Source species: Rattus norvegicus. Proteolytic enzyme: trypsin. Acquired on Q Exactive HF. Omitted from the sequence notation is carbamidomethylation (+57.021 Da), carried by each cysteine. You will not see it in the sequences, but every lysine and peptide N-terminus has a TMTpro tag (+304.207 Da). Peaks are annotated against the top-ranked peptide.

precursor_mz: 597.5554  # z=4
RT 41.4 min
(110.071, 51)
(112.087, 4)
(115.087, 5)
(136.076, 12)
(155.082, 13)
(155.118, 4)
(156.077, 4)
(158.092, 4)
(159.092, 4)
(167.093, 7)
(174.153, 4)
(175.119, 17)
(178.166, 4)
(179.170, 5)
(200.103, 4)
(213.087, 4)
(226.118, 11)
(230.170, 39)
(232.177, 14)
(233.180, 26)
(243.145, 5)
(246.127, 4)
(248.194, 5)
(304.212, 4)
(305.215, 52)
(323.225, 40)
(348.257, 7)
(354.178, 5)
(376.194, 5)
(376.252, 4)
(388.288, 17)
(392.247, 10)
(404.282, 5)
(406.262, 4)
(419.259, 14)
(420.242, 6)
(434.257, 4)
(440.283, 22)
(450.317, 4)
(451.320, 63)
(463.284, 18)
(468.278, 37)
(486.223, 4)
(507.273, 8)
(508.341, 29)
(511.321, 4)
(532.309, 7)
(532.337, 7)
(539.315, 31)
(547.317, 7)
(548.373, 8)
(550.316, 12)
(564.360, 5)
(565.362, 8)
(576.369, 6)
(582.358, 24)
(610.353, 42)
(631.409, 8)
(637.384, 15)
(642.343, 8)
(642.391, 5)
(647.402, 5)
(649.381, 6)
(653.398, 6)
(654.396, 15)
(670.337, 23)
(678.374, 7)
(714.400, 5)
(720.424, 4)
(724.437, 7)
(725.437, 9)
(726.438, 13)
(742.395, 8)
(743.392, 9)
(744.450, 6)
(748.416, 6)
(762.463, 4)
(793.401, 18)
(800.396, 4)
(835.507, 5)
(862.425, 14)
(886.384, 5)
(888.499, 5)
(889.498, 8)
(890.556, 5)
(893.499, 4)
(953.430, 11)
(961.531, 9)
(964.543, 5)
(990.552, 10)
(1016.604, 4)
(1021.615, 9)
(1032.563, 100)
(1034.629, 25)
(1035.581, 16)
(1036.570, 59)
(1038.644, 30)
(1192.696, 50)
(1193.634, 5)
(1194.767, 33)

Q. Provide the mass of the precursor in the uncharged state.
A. Subtract 1.00728 from the m/z and multiply the result by 4: 2386.192 Da.

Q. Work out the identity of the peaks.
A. 451.320: y1, 508.341: y2, 637.384: y3, 893.499: y6, 990.552: y7, 392.247: b1, 463.284: b2, 550.316: b3, 678.374: b4, 793.401: b5, 953.430: b6, 748.416: y4-NH3, 532.309: b3-H2O, 305.215: tag ion

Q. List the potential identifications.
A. SASQDCIETTPGAQEGK, 99%

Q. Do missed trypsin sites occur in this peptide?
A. None present.